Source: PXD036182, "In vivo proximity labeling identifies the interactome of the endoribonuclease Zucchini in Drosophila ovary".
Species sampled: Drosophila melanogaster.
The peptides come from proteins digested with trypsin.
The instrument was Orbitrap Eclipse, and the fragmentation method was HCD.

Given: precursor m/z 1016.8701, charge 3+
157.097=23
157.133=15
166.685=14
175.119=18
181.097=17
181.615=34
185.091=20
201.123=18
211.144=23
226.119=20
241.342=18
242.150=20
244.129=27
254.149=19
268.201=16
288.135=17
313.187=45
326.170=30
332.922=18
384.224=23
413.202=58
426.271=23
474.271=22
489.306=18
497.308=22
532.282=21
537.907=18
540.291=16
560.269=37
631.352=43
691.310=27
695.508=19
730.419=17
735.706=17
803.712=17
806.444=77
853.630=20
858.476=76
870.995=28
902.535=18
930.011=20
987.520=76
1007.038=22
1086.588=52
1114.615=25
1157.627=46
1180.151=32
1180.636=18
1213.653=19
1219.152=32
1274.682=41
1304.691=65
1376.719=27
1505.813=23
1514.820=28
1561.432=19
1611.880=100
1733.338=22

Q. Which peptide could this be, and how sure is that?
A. SPLDFMSFVGLDKPPIFAVEGAVTLQNR
Conf.: 99%
Other possibilities: n/a

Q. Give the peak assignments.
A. 175.119 (y1) | 631.352 (y5) | 730.419 (y6) | 858.476 (y8) | 987.520 (y9) | 1086.588 (y10) | 1157.627 (y11) | 1304.691 (y12) | 1514.820 (y14) | 1611.880 (y15) | 806.444 (y15^2+) | 185.091 (b2) | 413.202 (b4) | 560.269 (b5) | 691.310 (b6) | 157.097 (a2) | 201.123 (int. VT) | 211.144 (int. PL) | 242.150 (int. LQ) | 244.129 (int. DK) | 326.170 (int. PLD)